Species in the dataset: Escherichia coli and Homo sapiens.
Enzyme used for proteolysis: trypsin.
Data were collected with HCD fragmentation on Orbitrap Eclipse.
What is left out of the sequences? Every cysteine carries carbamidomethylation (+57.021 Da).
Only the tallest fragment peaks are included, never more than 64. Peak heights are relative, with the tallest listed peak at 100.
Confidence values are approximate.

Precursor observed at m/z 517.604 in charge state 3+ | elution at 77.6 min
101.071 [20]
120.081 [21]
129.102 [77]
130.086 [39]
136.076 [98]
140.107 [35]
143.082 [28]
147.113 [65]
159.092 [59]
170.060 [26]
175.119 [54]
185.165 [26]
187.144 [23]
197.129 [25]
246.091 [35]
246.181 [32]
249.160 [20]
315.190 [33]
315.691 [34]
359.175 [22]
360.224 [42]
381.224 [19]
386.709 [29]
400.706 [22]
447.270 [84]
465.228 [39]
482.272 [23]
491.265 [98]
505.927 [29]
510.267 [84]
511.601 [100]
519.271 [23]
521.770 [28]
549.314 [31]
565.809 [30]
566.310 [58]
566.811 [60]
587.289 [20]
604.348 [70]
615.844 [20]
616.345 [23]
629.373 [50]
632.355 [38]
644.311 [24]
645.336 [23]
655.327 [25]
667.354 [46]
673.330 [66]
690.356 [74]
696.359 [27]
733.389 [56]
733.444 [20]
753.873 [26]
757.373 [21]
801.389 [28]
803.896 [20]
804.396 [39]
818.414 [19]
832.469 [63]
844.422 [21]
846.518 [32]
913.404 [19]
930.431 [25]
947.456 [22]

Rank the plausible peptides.
- QLREYQELMNVK	99%

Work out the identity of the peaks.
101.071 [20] a1
120.081 [21] n/a
129.102 [77] y1-H2O
130.086 [39] y1-NH3
136.076 [98] immonium Y
140.107 [35] n/a
143.082 [28] n/a
147.113 [65] y1
159.092 [59] n/a
170.060 [26] n/a
175.119 [54] n/a
185.165 [26] n/a
187.144 [23] n/a
197.129 [25] n/a
246.091 [35] internal MN
246.181 [32] y2
249.160 [20] n/a
315.190 [33] n/a
315.691 [34] n/a
359.175 [22] internal LMN
360.224 [42] y3
381.224 [19] b3-NH3
386.709 [29] n/a
400.706 [22] b6-H2O++
447.270 [84] n/a
465.228 [39] b7-H2O++
482.272 [23] n/a
491.265 [98] y4
505.927 [29] n/a
510.267 [84] b4-NH3
511.601 [100] parent-H2O+++
519.271 [23] n/a
521.770 [28] b8-H2O++
549.314 [31] n/a
565.809 [30] n/a
566.310 [58] n/a
566.811 [60] n/a
587.289 [20] b9-H2O++
604.348 [70] y5
615.844 [20] n/a
616.345 [23] n/a
629.373 [50] n/a
632.355 [38] n/a
644.311 [24] b10-H2O++
645.336 [23] n/a
655.327 [25] y10++
667.354 [46] n/a
673.330 [66] b5-NH3
690.356 [74] b5
696.359 [27] n/a
733.389 [56] y6
733.444 [20] n/a
753.873 [26] n/a
757.373 [21] n/a
801.389 [28] b6-NH3
803.896 [20] n/a
804.396 [39] n/a
818.414 [19] b6
832.469 [63] n/a
844.422 [21] y7-NH3
846.518 [32] n/a
913.404 [19] n/a
930.431 [25] b7-NH3
947.456 [22] b7